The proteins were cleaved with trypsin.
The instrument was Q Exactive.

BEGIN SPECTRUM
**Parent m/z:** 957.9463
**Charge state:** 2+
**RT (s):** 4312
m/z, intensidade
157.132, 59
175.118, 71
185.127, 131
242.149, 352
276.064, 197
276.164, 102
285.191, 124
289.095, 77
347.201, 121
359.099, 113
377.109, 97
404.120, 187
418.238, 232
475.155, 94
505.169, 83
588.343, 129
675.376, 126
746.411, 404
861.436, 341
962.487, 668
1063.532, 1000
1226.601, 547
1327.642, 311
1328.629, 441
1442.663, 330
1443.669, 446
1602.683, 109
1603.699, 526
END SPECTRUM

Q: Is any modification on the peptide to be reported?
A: Yes. Modification entry: carbamidomethylation on C5.

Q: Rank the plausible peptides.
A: LAGAC[+57.0215]DTYTTDASGLAATR [0.99]

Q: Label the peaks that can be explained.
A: 1063.532 y11, 962.487 y10, 1226.601 y12, 1443.669 y14 13C, 746.411 y8, 242.149 b3, 861.436 y9, 1442.663 y14, 1327.642 y13, 418.238 y4, 276.064 int C[+57.0215]D, 404.120 int GAC[+57.0215]D, 185.127 b2, 588.343 y6, 675.376 y7, 347.201 y3, 359.099 int C[+57.0215]DT-18, 1602.683 y15, 276.164 y2, 377.109 int C[+57.0215]DT, 289.095 int GAC[+57.0215], 175.118 y1, 157.132 a2

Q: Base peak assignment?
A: m/z 1063.532: y11, the last 11 residues (TTDASGLAATR), charge 1+.

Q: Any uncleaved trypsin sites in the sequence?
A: No site was missed.

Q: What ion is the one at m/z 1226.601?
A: m/z 1226.601, ion y12, the last 12 residues (YTTDASGLAATR), charge 1+.